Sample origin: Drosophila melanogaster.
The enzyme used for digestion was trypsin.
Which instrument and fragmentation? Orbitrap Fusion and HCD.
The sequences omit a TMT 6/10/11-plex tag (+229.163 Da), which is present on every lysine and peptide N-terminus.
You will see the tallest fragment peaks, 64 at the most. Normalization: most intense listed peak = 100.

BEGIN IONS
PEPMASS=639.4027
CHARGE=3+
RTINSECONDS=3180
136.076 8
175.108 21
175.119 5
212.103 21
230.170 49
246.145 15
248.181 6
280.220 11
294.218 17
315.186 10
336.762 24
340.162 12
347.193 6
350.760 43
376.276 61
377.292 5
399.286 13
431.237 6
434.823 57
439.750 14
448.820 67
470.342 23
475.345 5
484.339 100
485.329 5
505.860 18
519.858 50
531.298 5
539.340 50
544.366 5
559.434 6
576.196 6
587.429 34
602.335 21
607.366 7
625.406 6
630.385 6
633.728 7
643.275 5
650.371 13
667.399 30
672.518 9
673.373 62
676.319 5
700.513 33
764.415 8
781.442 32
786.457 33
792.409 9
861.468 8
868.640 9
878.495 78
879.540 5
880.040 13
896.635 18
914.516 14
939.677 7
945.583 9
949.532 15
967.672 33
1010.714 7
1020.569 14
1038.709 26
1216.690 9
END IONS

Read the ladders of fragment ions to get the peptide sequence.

The precursor at m/z 639.4027, charge 3+, has a neutral mass of 1915.186 Da.

y series, read from the C-terminus, starting from water plus a proton (19.018):
y1 376.276: +357.258 = K(+229.16)
y2 539.340: +163.064 = Y
y3 667.399: +128.059 = Q
y4 781.442: +114.043 = N
y5 878.495: +97.053 = P
y6 949.532: +71.037 = A
y7 1020.569: +71.037 = A
y9 1216.690: +196.121 = perhaps P + V (order unknown)
Subtract the last y ion from the whole peptide (MH+): 699.50 = perhaps K(+229.16) + L/I, after taking off the terminal +229.16 (order unknown)

b ladder from the N-terminus, baseline proton = 1.007:
b1 587.429: +586.422 = K(+229.16) with the terminal +229.16
b2 700.513: +113.084 = L/I
b4 896.635: +196.122 = perhaps P + V (order unknown)
b5 967.672: +71.037 = A
b6 1038.709: +71.037 = A

These steps get as far as KL[gap 196.122]AAPNQYK, leaving the gaps open. L stands for leucine or isoleucine, which have the same mass.

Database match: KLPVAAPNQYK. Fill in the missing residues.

- PV: calculated 196.121, observed 196.122
Calculated mass 1915.186 Da; observed 1915.186 Da.

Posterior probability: 0.99
Interpreted peaks:
immonium Y: 136.08
internal PN: 212.10
tag ion: 230.17
b1^2: 294.22
internal PNQ: 340.16
b2^2: 350.76
y1: 376.28
b3^2: 399.29
y5-NH3^2: 431.24
y5^2: 439.75
b4^2: 448.82
b5^2: 484.34
b6^2: 519.86
y2: 539.34
a1: 559.43
b1: 587.43
b8^2: 625.41
prec-NH3^3: 633.73
y3-NH3: 650.37
y3: 667.40
a2: 672.52
b2: 700.51
y4-NH3: 764.42
y4: 781.44
y5-NH3: 861.47
a4: 868.64
y5: 878.50
b4: 896.64
a5: 939.68
y6: 949.53
b5: 967.67
a6: 1010.71
y7: 1020.57
b6: 1038.71
y9: 1216.69